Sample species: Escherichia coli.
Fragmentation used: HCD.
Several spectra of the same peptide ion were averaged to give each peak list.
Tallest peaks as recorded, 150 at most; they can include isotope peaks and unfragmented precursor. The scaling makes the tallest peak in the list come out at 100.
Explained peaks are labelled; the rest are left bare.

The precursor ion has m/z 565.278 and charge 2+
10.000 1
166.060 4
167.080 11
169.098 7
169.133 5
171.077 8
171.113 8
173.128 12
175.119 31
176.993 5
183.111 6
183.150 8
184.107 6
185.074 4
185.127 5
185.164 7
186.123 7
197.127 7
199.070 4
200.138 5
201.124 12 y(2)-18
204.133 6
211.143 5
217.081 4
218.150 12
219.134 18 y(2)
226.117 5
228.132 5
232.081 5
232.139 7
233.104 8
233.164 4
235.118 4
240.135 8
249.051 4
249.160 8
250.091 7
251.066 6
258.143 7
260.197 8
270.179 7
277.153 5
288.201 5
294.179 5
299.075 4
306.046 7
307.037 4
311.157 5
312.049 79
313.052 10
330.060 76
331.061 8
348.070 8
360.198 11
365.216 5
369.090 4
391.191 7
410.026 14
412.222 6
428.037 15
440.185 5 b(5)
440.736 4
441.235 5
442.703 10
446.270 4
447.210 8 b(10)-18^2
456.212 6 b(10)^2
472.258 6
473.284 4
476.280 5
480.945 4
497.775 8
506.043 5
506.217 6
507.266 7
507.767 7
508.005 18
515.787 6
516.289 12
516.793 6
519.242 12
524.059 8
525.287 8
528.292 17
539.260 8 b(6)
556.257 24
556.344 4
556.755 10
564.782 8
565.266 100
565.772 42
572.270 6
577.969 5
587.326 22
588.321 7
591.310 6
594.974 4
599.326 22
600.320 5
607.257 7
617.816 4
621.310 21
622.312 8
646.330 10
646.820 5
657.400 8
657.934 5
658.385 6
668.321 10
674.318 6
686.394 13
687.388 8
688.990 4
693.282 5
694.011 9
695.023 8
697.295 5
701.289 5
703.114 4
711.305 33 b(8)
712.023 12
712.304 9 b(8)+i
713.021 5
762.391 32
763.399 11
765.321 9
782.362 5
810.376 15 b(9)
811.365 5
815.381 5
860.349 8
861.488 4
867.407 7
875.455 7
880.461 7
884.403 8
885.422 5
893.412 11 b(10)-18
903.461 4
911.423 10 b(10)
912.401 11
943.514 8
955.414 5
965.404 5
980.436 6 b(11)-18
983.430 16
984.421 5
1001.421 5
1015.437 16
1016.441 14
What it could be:
1) HSTGGVGDVTSL, 0.90
Chemical formula: C46H76N14O19
Intensity explained: 9%
Order not shown by the fragments: H1-G5, G7-D8, S11-L12